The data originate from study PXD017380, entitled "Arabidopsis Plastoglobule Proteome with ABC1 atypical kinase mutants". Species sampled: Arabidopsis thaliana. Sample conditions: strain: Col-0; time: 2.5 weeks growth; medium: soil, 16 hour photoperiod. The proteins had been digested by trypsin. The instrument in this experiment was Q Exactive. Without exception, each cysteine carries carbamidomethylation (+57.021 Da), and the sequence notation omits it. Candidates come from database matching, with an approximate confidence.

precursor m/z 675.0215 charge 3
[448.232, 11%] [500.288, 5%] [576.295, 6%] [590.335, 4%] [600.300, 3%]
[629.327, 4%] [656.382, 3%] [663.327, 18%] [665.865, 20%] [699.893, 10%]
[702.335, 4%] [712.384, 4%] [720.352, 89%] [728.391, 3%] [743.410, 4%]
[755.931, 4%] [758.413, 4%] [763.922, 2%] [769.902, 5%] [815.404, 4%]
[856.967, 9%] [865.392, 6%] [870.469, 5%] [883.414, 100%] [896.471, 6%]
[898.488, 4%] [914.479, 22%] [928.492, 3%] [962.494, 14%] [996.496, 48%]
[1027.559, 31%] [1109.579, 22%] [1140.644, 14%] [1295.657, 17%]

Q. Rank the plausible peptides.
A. VGQSIDKWLLYGSQLCR [very high]

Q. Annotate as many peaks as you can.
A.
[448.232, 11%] [y3] [500.288, 5%] [?] [576.295, 6%] [y4] [590.335, 4%] [?] [600.300, 3%] [b6]
[629.327, 4%] [?] [656.382, 3%] [?] [663.327, 18%] [y5] [665.865, 20%] [?] [699.893, 10%] [?]
[702.335, 4%] [y6-18] [712.384, 4%] [y11^2] [720.352, 89%] [y6] [728.391, 3%] [b7] [743.410, 4%] [?]
[755.931, 4%] [?] [758.413, 4%] [?] [763.922, 2%] [?] [769.902, 5%] [y12^2] [815.404, 4%] [?]
[856.967, 9%] [?] [865.392, 6%] [y7-18] [870.469, 5%] [?] [883.414, 100%] [y7] [896.471, 6%] [b8-18]
[898.488, 4%] [?] [914.479, 22%] [b8] [928.492, 3%] [?] [962.494, 14%] [y16^2] [996.496, 48%] [y8]
[1027.559, 31%] [b9] [1109.579, 22%] [y9] [1140.644, 14%] [b10] [1295.657, 17%] [y10]

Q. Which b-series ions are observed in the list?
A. b6, b7, b8, b9 and b10.